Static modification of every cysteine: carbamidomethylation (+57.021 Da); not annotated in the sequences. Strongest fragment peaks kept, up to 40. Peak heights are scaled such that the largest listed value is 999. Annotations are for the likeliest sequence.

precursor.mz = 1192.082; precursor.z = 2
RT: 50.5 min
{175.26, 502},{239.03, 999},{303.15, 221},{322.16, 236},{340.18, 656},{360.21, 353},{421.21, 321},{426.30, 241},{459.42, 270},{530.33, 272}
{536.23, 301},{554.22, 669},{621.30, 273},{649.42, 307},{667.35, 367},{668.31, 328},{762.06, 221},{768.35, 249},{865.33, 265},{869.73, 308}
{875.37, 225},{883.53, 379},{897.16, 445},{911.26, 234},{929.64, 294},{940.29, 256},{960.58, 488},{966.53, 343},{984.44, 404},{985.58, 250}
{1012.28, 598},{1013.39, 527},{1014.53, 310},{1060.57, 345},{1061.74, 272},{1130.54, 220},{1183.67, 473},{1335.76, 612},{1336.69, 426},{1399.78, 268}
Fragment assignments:
y1 175.26
y2 303.15
y3 360.21
y4 459.42
y5 530.33
y14 1399.78
b2 239.03
b3 340.18
b5 554.22
b6 667.35
b7 768.35
b8 883.53
b9 984.44
b3-H2O 322.16
b4-H2O 421.21
b5-H2O 536.23
b6-H2O 649.42
b8-H2O 865.33
b9-H2O 966.53
b9 M+1 985.58
Proposed peptide: THTVDLTDTPPETVAGM[Oxidation]AAVGQR 99%
Modifications: oxidation on M17 | Share of listed intensity explained: 52% | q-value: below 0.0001 | Source protein: Histidine triad (HIT) protein (MSMEI_4900, I7GEJ9) | Order taken from the database: T1-H2, V4-D5, P10-A18

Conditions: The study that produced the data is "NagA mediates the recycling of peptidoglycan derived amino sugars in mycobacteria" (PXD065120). Derived from Mycolicibacterium smegmatis. Conditions of this sample: material: whole cells; medium: Middlebrook 7H9; time: mid-exponential phase (OD600 0.8); genotype: nagA deletion mutant. The digestion used trypsin. Acquisition instrument: Orbitrap Fusion. Expect fragment mass errors of up to 0.5 m/z.